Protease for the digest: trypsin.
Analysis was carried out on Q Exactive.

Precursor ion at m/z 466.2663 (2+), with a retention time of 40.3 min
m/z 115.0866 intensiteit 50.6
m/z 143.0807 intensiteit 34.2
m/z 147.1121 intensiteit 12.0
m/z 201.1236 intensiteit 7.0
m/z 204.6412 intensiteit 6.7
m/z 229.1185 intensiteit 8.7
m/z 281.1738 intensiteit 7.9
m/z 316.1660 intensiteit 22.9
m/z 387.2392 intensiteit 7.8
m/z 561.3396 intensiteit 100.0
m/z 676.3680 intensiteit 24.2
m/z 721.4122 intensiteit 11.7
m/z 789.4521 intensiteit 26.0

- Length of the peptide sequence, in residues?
  A total of 9 residues.

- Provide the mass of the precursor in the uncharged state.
  930.518 Da, the result of (m/z minus 1.00728) times 2.

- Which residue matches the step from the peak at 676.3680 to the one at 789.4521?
  The gap is 113.0841, which matches leucine or isoleucine (L/I), residue mass 113.0841.

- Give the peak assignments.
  [(147.1121, "y1+"), (561.3396, "y5+"), (281.1738, "y5++"), (676.3680, "y6+"), (789.4521, "y7+"), (143.0807, "b2+"), (115.0866, "a2+"), (201.1236, "int LD-CO"), (229.1185, "int LD"), (316.1660, "int PAF")]

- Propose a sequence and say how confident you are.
  AALDPAFVK
Conf.: confident
Close rivals: none in contention

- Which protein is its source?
  Sulfurtransferase (A0A8C0MUT2), residues 619 to 627 (other genes whose proteins hold it: 1).

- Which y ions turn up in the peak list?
  y1, y5, y6 and y7.